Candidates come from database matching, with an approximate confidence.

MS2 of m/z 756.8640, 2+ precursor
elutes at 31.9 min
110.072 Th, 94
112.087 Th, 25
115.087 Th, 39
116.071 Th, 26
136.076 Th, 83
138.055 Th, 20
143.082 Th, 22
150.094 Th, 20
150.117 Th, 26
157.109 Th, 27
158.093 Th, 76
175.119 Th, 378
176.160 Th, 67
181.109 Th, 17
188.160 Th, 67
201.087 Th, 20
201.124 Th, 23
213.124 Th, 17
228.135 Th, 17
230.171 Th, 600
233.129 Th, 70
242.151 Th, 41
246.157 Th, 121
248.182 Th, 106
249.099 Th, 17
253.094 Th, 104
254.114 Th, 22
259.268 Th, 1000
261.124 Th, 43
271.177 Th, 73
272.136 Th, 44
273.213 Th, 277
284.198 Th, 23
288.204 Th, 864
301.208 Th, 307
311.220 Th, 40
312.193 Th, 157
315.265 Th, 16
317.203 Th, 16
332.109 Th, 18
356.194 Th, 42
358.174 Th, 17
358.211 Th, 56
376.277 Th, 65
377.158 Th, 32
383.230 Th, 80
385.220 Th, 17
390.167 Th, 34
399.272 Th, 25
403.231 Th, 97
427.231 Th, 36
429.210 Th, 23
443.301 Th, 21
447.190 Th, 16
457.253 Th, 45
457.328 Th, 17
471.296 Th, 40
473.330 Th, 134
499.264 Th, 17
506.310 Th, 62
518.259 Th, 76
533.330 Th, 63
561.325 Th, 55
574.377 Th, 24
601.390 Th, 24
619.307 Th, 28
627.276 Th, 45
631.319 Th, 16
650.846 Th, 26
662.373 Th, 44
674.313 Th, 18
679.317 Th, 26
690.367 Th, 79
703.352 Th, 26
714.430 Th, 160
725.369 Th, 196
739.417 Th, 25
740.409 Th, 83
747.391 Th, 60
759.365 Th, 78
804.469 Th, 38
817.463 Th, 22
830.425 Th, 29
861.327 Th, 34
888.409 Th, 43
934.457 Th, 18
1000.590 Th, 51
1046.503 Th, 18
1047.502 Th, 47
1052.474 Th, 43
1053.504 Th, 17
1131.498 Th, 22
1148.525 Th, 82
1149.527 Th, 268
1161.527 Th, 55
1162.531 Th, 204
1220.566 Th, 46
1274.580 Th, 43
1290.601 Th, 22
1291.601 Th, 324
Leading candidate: [+229.1629]-APYEGM[+15.9949]TDDIR
Certainty: firm, 99%
Mods: a TMT 6/10/11-plex tag on the N-terminus and oxidation on M6 | Calculated monoisotopic mass: 1511.7129 Da | Precursor error: +0.4 ppm | Intensity explained: 42% | Order not shown by the fragments: P2-Y3
Peak labels: 112.087 immonium R-NH3, 136.076 immonium Y, 157.109 y1-H2O, 158.093 y1-NH3, 175.119 y1, 230.171 intact tag, 271.177 y2-NH3, 273.213 a1, 288.204 y2, 301.208 b1, 332.109 int TDD, 385.220 y3-H2O, 390.167 int PYE, 403.231 y3, 447.190 int PYEG, 518.259 y4, 533.330 a3, 561.325 b3, 619.307 y5, 662.373 a4, 690.367 b4, 747.391 b5, 759.365 y7-CH4SO, 830.425 b6-CH4SO, 888.409 y8-CH4SO, 1046.503 b8-CH4SO, 1148.525 y10-CH4SO, 1161.527 b9-CH4SO

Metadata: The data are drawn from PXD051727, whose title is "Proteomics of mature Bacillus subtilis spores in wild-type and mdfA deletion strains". The sample comes from Bacillus subtilis PY79. The sample: strain: PY79; material: mature spores; extract: high pH reversed-phase peptide fraction; fraction: 1. The enzyme used for digestion was trypsin. Run on Orbitrap Fusion.